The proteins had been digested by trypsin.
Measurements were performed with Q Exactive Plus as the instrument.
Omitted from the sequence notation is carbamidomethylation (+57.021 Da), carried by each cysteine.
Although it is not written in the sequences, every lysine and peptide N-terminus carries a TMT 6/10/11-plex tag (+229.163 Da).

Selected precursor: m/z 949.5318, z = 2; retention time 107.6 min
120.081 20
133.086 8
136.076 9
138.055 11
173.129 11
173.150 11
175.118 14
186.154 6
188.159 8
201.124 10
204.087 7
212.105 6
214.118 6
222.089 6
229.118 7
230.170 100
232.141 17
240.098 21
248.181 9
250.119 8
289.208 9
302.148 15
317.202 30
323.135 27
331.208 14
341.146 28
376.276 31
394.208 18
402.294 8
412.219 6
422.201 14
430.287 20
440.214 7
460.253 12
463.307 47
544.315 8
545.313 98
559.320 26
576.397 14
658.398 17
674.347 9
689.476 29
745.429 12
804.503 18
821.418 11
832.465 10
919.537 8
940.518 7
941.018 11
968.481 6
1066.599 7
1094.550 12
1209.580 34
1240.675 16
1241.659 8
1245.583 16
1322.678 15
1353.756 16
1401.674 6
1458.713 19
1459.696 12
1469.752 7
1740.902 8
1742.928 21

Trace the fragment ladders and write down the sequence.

The precursor sits at m/z 949.5318 with charge 2+, so the neutral mass is 1897.049 Da.

y ladder, read from the C-terminal end, beginning with water plus a proton (19.018):
y1 376.276: +357.258 = K(+229.16)
y2 463.307: +87.031 = S
y3 576.397: +113.090 = L/I
y4 689.476: +113.079 = L/I
y5 804.503: +115.027 = D
y6 919.537: +115.034 = D
y7 1066.599: +147.062 = F
y9 1240.675: +174.076 = tentatively S + S
y10 1353.756: +113.081 = L/I
Gap from the last y ion to MH+: 544.30 = a gap (could be E + W, after taking off the terminal +229.16, in either order)

The b series goes from the N-terminus, and its starting value is a proton (1.007):
b1 317.202: +316.195 = S with the terminal +229.16
b2 430.287: +113.085 = L/I
b3 545.313: +115.026 = D
b4 658.398: +113.085 = L/I
b5 745.429: +87.031 = S
b6 832.465: +87.036 = S
b8 1094.550: +262.085 = a gap (could be D + F, or M + M, in either order)
b9 1209.580: +115.030 = D
b10 1322.678: +113.098 = L/I
Delta mass, final b ion to full peptide (MH+ minus water): 557.37 = residues not identified by this step

The peptide assignment is SLDISSFDDLISK, for which the calculated mass is 1897.045 Da. The mass differences alone cannot distinguish L from I.

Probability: 0.99
Fragment annotation: 120.081 = immonium F, 173.129 = IS-CO internal, 201.124 = IS internal, 229.118 = LD internal, 230.170 = intact tag, 289.208 = a1, 317.202 = b1, 376.276 = y1, 402.294 = a2, 430.287 = b2, 463.307 = y2, 545.313 = b3, 576.397 = y3, 658.398 = b4, 689.476 = y4, 745.429 = b5, 804.503 = y5, 832.465 = b6, 919.537 = y6, 940.518 = precursor-H2O++, 941.018 = precursor-NH3++, 1066.599 = y7, 1094.550 = b8, 1209.580 = b9, 1240.675 = y9, 1322.678 = b10, 1353.756 = y10